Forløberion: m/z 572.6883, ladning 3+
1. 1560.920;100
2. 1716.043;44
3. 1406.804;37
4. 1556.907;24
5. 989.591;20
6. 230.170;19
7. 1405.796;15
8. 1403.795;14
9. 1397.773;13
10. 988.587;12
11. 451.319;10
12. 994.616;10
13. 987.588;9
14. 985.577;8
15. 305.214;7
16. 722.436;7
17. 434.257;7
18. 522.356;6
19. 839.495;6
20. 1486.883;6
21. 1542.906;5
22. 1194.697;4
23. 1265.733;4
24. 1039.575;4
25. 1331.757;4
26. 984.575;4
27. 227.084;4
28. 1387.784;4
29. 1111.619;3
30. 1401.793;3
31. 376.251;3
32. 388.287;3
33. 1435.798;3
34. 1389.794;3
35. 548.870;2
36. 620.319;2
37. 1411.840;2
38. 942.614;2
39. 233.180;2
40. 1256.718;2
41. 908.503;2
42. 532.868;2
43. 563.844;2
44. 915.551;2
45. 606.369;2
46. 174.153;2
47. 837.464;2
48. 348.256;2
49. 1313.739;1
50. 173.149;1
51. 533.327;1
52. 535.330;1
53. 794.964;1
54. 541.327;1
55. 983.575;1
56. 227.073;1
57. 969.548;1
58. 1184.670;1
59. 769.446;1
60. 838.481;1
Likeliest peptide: (tmtpro)-EADK(tmtpro)AAAK(tmtpro)
How sure: probable, 90%
Chemical formula: C57[13C]21H133N13[15N]6O22
Calculated monoisotopic mass: 1715.0399 Da
Precursor mass error: +1.8 ppm
Bond coverage: 4 of 7
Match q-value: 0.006
Source protein: Brain acid soluble protein 1 (Basp1, Q05175)
Location: 73-80
Observed mass: 1715.043 Da
Peaks accounted for:
1. 1560.920;100 ?
2. 1716.043;44 precursor
3. 1406.804;37 ?
4. 1556.907;24 ?
5. 989.591;20 ?
6. 230.170;19 ?
7. 1405.796;15 ?
8. 1403.795;14 ?
9. 1397.773;13 ?
10. 988.587;12 ?
11. 451.319;10 y1
12. 994.616;10 ?
13. 987.588;9 ?
14. 985.577;8 ?
15. 305.214;7 cleaved tag
16. 722.436;7 ?
17. 434.257;7 b1
18. 522.356;6 y2
19. 839.495;6 ?
20. 1486.883;6 ?
21. 1542.906;5 ?
22. 1194.697;4 b6
23. 1265.733;4 b7
24. 1039.575;4 ?
25. 1331.757;4 ?
26. 984.575;4 ?
27. 227.084;4 ?
28. 1387.784;4 ?
29. 1111.619;3 ?
30. 1401.793;3 ?
31. 376.251;3 ?
32. 388.287;3 ?
33. 1435.798;3 ?
34. 1389.794;3 ?
35. 548.870;2 y5(2+)
36. 620.319;2 b3
37. 1411.840;2 ?
38. 942.614;2 ?
39. 233.180;2 ?
40. 1256.718;2 ?
41. 908.503;2 ?
42. 532.868;2 ?
43. 563.844;2 ?
44. 915.551;2 ?
45. 606.369;2 ?
46. 174.153;2 ?
47. 837.464;2 ?
48. 348.256;2 ?
49. 1313.739;1 ?
50. 173.149;1 ?
51. 533.327;1 ?
52. 535.330;1 ?
53. 794.964;1 ?
54. 541.327;1 ?
55. 983.575;1 ?
56. 227.073;1 ?
57. 969.548;1 ?
58. 1184.670;1 ?
59. 769.446;1 ?
60. 838.481;1 ?

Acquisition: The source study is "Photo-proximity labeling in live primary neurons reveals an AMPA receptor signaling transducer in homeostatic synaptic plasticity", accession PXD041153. Sampled organism(s): Rattus norvegicus. Photo-proximity labeling with antibody-conjugated flavin photocatalysts was used in live primary rat neurons to biotinylate and recover proteins near the GluA1 subunit of AMPA receptors. Enriched proteins were quantified by TMT multiplexed proteomics to find interactors, leading to a calcium sensor involved in homeostatic plasticity. Sample details: material: primary neurons. The digest was prepared with trypsin. What were the spectra measured on? Orbitrap Exploris 480. Fragment peaks have been charge-reduced to 1+ wherever their charge could be determined.